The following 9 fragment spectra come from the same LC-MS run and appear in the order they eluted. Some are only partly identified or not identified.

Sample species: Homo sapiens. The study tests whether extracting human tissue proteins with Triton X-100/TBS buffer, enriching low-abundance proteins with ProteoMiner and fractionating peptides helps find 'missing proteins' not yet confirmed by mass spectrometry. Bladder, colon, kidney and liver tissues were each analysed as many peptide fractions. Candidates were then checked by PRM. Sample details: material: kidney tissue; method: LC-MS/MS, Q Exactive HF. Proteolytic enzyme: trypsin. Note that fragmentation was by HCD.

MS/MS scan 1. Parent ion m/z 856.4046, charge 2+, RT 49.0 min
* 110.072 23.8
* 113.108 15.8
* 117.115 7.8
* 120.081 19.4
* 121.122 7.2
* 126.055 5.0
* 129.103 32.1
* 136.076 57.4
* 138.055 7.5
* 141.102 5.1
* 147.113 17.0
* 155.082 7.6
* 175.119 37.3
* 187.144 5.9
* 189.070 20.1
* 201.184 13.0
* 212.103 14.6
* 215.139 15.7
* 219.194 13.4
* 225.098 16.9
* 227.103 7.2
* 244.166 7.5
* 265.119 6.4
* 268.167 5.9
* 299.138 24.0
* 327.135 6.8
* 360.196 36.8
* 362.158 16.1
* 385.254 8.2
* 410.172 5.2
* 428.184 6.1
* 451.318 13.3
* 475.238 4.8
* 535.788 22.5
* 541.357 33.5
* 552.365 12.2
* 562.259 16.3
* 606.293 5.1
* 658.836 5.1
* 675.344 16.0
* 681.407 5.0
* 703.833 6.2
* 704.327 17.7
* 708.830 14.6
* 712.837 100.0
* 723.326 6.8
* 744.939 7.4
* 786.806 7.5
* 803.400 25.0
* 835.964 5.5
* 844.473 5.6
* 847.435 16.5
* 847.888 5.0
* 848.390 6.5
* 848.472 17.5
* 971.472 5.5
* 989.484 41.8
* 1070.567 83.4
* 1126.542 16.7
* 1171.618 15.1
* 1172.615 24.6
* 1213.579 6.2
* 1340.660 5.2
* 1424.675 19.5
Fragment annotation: y1 +R (175.119), y3 +AN (360.196), y5 +SD (562.259), y6 +L (675.344), y7 +Q (803.400), y8 +W (989.484), y9 +H (1126.542), y10 +S (1213.579), y12 +PN (1424.675), y12^2+ (712.837), b2 +MG (189.070), b7 (723.326), y8-H2O (971.472), y12-H2O^2+ (703.833), y12-NH3^2+ (704.327), parent-NH3^2+ (847.888), int(PNS) (299.138), imm H (110.072), parent-NH3^2+ isotope (848.390)
ID: MGVPNSHWQLSDANR (confident, 99%)
Cleavages seen: 10 of 14 | Species: Homo sapiens

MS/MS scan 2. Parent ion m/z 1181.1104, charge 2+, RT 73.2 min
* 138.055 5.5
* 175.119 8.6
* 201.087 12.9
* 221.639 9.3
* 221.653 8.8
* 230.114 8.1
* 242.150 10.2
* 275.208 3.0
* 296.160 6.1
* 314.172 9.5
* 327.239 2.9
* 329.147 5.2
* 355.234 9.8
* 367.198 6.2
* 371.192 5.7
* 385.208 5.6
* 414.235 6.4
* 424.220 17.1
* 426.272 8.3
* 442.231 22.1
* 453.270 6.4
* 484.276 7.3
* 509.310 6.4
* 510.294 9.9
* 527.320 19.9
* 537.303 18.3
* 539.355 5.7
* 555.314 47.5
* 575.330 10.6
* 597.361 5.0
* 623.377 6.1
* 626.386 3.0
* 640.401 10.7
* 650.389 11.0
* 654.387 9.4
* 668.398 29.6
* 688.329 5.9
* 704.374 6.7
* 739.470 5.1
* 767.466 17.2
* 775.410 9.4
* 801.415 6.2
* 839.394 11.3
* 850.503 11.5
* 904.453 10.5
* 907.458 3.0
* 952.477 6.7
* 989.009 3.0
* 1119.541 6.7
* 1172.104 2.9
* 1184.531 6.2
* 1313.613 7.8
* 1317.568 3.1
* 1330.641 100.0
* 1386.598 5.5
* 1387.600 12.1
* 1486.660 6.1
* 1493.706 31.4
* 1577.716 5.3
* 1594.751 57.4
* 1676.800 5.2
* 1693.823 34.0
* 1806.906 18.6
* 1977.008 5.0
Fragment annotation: y2 +KK (275.208), y4 +NW (575.330), y5 +E (704.374), y6 +A (775.410), y7 +E (904.453), y9 +SQ (1119.541), y11 +PN (1330.641), y12 +Y (1493.706), y13 +T (1594.751), y14 +V (1693.823), y15 +L (1806.906), y17 +GL (1977.008), y17^2+ (989.009), b2 +EA (201.087), b3 +L (314.172), b4 +A (385.208), b5 +G (442.231), b6 +L (555.314), b7 +L (668.398), b8 +V (767.466), y11-NH3 (1313.613), y13-NH3 (1577.716), y14-NH3 (1676.800), b3-H2O (296.160), b4-H2O (367.198), b5-H2O (424.220), b6-H2O (537.303), b7-H2O (650.389), b9-H2O (850.503), a5 (414.235), a6 (527.320), a7 (640.401), a8 (739.470), parent-H2O^2+ (1172.104), int(LAG) (242.150), int(QEA) (329.147), int(LAGL) (355.234)
ID: EALAGLLVTYPNSQEAENWKK (confident, 99%)
Cleavages seen: 15 of 20 | Species: Homo sapiens

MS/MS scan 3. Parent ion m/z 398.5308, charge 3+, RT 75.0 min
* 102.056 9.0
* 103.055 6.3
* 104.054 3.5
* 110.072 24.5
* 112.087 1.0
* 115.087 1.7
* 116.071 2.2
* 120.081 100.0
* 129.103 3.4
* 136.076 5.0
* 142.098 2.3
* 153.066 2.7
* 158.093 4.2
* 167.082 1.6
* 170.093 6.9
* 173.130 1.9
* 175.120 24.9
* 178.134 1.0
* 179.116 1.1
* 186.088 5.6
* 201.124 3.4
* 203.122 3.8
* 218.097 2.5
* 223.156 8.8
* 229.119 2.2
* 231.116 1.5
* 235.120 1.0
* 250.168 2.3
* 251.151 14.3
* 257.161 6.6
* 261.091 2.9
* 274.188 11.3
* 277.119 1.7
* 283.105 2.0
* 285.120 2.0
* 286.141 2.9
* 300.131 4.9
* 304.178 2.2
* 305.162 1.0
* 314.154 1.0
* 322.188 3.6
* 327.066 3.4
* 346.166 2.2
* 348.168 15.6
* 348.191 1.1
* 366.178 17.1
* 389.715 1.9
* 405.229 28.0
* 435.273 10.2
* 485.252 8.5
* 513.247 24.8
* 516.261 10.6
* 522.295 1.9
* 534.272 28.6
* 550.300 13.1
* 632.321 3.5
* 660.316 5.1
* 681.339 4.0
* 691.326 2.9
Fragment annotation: y1 +R (175.120), y2 +V (274.188), y3 +M (405.229), y4 +E (534.272), y5 +F (681.339), b2 +HL (251.151), b3 +D (366.178), b4 +F (513.247), b5 +F (660.316), y1-NH3 (158.093), y2-NH3 (257.161), y4-H2O (516.261), b3-H2O (348.168), a2 (223.156), a4 (485.252), a5 (632.321), int(LD-CO) (201.124), int(MV-CO) (203.122), int(LD) (229.119), int(MV) (231.116), int(EM) (261.091), int(FE) (277.119), imm E (102.056), imm M (104.054), imm H (110.072), imm R-NH3 (112.087), imm F (120.081)
ID: HLDFFEMVR (confident, 99%)
Cleavages seen: 7 of 8 | Species: Homo sapiens

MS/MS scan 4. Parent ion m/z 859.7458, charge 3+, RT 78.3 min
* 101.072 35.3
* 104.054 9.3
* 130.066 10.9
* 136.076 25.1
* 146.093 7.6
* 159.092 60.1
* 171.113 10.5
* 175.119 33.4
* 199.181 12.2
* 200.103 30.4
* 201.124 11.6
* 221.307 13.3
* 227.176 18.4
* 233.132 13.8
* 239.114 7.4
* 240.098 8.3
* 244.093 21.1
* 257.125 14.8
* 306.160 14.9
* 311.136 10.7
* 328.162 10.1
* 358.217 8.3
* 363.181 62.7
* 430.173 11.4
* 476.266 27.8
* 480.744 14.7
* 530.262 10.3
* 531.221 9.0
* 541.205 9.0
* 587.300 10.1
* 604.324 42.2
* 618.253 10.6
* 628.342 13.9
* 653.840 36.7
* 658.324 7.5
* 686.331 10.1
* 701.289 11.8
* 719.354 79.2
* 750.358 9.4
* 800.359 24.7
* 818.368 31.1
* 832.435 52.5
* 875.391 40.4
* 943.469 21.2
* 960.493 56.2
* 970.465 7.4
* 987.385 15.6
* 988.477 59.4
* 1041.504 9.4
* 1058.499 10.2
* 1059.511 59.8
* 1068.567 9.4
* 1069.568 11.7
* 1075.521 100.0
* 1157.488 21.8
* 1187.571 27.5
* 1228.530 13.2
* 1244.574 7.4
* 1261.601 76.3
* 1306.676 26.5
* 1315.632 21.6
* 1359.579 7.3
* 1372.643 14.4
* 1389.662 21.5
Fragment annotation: y1 +R (175.119), y2 +M (306.160), y3 +G (363.181), y4 +L (476.266), y5 +Q (604.324), y6 +D (719.354), y7 +L (832.435), y8 +Q (960.493), y9 +D (1075.521), y10 +W (1261.601), y11 +Q (1389.662), b4 (531.221), b5 +S (618.253), b7 +TV (818.368), b8 +G (875.391), b9 +L (988.477), b10 +A (1059.511), b10^2+ (530.262), b11 +Q (1187.571), b12 +Q (1315.632), b12^2+ (658.324), y5-NH3 (587.300), y8-NH3 (943.469), y9-NH3 (1058.499), y10-NH3 (1244.574), y11-NH3 (1372.643), y11-H2O^2+ (686.331), y12-H2O^2+ (750.358), b6-H2O (701.289), b7-H2O (800.359), b9-H2O (970.465), b10-H2O (1041.504), int(GL) (171.113), int(AQ) (200.103), int(TV) (201.124), int(DQ) (244.093), int(QQ) (257.125), int(AQQ) (328.162), int(QWD) (430.173), imm Q (101.072), imm M (104.054), imm Y (136.076), imm W (159.092)
ID: YTEHSTVGLAQQWDQLDQLGMR picked at isotope +1 (probable, 90%)
Cleavages seen: 17 of 21 | Species: Homo sapiens

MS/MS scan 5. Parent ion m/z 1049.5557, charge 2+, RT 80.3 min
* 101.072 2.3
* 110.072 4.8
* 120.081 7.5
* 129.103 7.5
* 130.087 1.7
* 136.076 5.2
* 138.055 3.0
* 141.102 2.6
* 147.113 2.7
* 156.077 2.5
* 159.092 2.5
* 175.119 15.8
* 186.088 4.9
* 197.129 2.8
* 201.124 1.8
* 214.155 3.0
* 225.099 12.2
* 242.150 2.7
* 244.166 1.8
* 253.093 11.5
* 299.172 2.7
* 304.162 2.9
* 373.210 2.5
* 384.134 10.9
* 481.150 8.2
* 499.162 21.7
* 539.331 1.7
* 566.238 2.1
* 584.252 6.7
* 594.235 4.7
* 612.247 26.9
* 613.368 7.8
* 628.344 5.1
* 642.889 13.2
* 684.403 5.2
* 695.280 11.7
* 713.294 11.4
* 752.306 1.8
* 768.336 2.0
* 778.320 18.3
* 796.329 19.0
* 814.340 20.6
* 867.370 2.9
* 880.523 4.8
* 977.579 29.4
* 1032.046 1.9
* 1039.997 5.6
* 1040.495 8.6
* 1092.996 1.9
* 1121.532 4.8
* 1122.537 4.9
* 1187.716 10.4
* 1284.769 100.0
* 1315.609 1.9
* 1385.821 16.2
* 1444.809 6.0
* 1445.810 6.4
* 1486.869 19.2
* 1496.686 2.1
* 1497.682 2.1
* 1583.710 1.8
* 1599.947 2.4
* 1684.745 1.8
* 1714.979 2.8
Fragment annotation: y1 +R (175.119), y5 (613.368), y6 +A (684.403), y8 +PV (880.523), y9 +P (977.579), y11 +PL (1187.716), y12 +P (1284.769), y12^2+ (642.889), y13 +T (1385.821), y14 +T (1486.869), y15 +I (1599.947), y16 +D (1714.979), b2 +N(deam)H (253.093), b3 +M (384.134), b4 +D (499.162), b5 +I (612.247), b6 +T (713.294), b7 +T (814.340), b10 +PPL (1121.532), b4-H2O (481.150), b5-H2O (594.235), b6-H2O (695.280), b7-H2O (796.329), a2 (225.099), a5 (584.252), int(PV) (197.129), imm H (110.072), b10 isotope (1122.537)
ID: N(deam)HMDITTPPLPPVAPEVLR (confident, 99%)
Cleavages seen: 12 of 18 | Species: Homo sapiens

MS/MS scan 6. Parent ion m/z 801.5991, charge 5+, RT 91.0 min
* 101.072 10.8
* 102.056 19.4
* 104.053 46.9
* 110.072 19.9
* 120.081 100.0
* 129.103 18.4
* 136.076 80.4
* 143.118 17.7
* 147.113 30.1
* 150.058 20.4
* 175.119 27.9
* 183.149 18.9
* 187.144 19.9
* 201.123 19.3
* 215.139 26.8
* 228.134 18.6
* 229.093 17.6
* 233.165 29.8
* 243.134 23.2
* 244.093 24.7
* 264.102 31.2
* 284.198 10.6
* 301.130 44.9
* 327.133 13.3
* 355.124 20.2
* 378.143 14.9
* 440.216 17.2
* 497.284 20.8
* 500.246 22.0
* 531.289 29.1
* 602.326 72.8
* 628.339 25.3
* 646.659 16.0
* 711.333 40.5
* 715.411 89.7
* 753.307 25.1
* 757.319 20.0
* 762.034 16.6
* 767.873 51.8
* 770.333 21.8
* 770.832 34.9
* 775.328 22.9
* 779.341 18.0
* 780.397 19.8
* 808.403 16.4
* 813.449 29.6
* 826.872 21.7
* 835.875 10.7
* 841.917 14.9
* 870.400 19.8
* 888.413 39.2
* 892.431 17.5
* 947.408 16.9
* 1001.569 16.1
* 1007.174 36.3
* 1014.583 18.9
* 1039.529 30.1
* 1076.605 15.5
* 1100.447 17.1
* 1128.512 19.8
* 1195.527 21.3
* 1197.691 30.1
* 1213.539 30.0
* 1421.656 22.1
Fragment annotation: y1 +R (175.119), y4 +LNE (531.289), y5 +A (602.326), y6 +I (715.411), b7 (775.328), b8 +L (888.413), b7-H2O (757.319), b8-H2O (870.400), int(AVL) (284.198), imm E (102.056), imm H (110.072), imm Y (136.076)
ID: SPC(cam)TISELPPIDAVLISHNHYDHLDYNSVIALNER picked at isotope +1 (possible, 55%) or none of these (possible, 45%)

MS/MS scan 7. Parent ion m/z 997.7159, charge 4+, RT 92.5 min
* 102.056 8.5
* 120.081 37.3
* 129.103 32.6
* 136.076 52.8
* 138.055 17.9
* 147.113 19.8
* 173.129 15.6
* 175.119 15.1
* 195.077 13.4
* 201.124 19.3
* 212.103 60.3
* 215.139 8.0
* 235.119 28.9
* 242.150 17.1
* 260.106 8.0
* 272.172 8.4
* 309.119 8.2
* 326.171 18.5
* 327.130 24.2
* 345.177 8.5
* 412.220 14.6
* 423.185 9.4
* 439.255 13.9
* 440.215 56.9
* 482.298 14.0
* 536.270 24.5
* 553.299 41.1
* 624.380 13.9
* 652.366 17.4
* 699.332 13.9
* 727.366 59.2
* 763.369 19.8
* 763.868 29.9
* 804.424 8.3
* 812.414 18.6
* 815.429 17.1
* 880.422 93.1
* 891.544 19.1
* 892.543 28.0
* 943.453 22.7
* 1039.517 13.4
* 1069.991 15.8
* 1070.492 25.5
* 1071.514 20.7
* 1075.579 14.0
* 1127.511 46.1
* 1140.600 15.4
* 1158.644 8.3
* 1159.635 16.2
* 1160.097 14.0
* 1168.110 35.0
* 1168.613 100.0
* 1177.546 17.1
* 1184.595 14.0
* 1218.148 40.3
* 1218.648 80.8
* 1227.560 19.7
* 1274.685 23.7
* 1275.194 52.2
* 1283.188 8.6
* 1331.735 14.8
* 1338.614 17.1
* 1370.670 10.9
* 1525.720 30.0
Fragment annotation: y1 +K (147.113), y14 (1525.720), y14^2+ (763.369), y16^2+ +PH (880.422), y19^2+ +YTD (1069.991), y20^2+ +D (1127.511), y22^2+ +TV (1227.560), b3 +KSE (345.177), b6 +PQE (699.332), b7 +L (812.414), b8 +M (943.453), b9 +Q (1071.514), b9^2+ (536.270), b10 +L (1184.595), b12 +EG (1370.670), y1-H2O (129.103), imm E (102.056), imm F (120.081), imm Y (136.076), y14^2+ isotope (763.868), y19^2+ isotope (1070.492)
ID: KSEPQELMQLEGYTVDYTDPHPGLQGGC(cam)MFFNAVK picked at isotope +1 (probable, 90%)
Cleavages seen: 13 of 34 | Species: Homo sapiens

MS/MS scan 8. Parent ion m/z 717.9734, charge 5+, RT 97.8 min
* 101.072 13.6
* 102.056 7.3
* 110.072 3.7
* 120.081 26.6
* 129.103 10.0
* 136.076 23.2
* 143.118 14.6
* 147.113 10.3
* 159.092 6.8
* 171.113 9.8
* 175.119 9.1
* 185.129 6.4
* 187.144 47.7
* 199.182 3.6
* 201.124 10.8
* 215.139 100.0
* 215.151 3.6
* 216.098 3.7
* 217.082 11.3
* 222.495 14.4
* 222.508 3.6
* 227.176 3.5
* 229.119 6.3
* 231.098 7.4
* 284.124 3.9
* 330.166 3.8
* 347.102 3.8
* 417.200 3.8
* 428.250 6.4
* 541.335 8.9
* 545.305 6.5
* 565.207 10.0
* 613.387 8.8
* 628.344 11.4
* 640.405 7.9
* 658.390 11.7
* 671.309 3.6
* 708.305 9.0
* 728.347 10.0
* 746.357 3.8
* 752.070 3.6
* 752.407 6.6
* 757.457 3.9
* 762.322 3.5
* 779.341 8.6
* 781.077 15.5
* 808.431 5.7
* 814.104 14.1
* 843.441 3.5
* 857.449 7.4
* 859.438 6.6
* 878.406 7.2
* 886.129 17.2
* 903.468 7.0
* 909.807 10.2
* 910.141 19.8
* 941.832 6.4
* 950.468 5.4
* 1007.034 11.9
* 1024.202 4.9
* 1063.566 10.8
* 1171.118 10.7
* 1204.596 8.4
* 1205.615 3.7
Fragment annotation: y1 +K (147.113), y16^2+ (1007.034), y17^2+ +L (1063.566), y18^3+ +Q (752.070), y19^2+ +S (1171.118), y19^3+ (781.077), y20^3+ +V (814.104), y22^3+ +SE (886.129), y23^3+ +A (909.807), y26^3+ +TEL (1024.202), b2 +TL (215.139), b3 +D (330.166), b4 +S (417.200), b7 +VTE (746.357), b8 +L (859.438), y1-H2O (129.103), b7-H2O (728.347), a2 (187.144), int(LA) (185.129), int(VT) (201.124), int(SQ) (216.098), int(SE) (217.082), int(LD) (229.119), int(TE) (231.098), int(VSQL) (428.250), imm Q (101.072), imm E (102.056), imm H (110.072), y18^3+ isotope (752.407), y23^3+ isotope (910.141)
ID: TLDSVTELASEVSQLNTIKEHLEEEIKHHQK (probable, 90%)
Cleavages seen: 13 of 30 | Species: Homo sapiens

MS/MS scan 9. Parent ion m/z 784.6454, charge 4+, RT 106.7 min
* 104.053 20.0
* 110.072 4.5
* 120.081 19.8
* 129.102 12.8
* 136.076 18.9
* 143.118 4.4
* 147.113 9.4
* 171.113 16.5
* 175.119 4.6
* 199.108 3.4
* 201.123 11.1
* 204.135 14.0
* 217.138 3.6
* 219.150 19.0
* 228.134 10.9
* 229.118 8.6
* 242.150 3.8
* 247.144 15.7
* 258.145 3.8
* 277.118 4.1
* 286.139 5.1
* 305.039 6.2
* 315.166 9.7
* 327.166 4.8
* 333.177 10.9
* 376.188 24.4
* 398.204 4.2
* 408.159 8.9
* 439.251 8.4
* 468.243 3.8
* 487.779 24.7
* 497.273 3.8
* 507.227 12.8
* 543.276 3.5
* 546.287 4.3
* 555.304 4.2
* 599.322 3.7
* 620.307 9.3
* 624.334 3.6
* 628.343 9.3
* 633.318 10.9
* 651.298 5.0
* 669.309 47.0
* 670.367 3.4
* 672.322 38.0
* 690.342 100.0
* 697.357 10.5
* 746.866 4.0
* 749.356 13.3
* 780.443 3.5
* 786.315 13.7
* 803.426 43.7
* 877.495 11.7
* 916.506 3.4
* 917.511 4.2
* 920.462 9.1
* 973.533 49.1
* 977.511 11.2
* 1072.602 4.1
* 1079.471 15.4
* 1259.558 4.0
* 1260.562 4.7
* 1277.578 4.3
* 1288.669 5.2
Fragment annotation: y1 +K (147.113), y2 +G (204.135), y3 +E (333.177), y5 +NV (546.287), y6 +S (633.318), y7 +G (690.342), y8 +L (803.426), y9 +I (916.506), y10 +G (973.533), y11 +V (1072.602), y13 +DT (1288.669), b2 +VF (247.144), b3 +E (376.188), b4 +M (507.227), b5 +I (620.307), b6 +E (749.356), b9 +SQD (1079.471), b11 +PT (1277.578), y1-H2O (129.102), y3-H2O (315.166), b11-H2O (1259.558), a2 (219.150), int(IG-CO) (143.118), int(IG) (171.113), int(PT) (199.108), int(TV) (201.123), int(GVA) (228.134), int(VE) (229.118), int(TVG) (258.145), int(FE) (277.118), int(AVD) (286.139), int(FEM) (408.159), int(PTMIGV) (599.322), imm M (104.053), imm F (120.081), b11-H2O isotope (1260.562)
ID: VFEMIESQDPTMIGVAVDTVGILGSNVEGK (confident, 99%)
Cleavages seen: 18 of 29 | Species: Homo sapiens